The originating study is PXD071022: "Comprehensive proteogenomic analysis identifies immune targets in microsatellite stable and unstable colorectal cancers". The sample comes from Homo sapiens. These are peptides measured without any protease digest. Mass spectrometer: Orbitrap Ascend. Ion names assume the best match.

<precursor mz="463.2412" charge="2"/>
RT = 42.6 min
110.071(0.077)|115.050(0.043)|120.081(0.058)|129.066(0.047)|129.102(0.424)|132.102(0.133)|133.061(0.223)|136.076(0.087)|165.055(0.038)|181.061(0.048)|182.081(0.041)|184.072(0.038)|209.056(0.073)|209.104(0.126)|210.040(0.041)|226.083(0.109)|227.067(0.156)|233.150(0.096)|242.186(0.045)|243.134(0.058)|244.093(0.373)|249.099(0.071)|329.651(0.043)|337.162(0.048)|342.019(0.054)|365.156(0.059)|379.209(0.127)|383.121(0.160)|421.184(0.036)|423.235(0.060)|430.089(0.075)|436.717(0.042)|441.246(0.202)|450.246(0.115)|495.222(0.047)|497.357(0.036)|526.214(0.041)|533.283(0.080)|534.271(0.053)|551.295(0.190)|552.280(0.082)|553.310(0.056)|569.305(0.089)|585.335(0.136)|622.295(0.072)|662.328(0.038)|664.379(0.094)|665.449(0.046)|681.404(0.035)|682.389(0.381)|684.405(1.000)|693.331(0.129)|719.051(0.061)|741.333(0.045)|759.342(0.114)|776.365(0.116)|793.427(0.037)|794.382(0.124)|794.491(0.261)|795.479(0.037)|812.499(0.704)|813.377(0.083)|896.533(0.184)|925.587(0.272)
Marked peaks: y(1) +L 132.102, y(2) +T 233.150, y(4) +HA 441.246, y(5) +Q 569.305, y(6) +L 682.389, b(2) +DQ 244.093, b(5) +LQH 622.295, b(6) +A 693.331, b(7) +T 794.382, y(4)-H2O 423.235, y(5)-H2O 551.295, y(5)-NH3 552.280, y(6)-H2O 664.379, y(7)-NH3 793.427, b(2)-H2O 226.083, b(2)-NH3 227.067, b(7)-H2O 776.365, internal-QHA 337.162, internal-LQH 379.209, internal-LQHA 450.246, imm(H) 110.071
Top candidate: DQLQHATL
How sure: 0.99
Modified residues: none
Chemical formula: C39H64N12O14
Monoisotopic mass: 924.4665 Da
Protein: SH2 domain-containing protein 4A (SH2D4A, Q9H788)
Location: 409-416
Protein's organism: Homo sapiens
Order not fixed by the main ion series: D1-Q2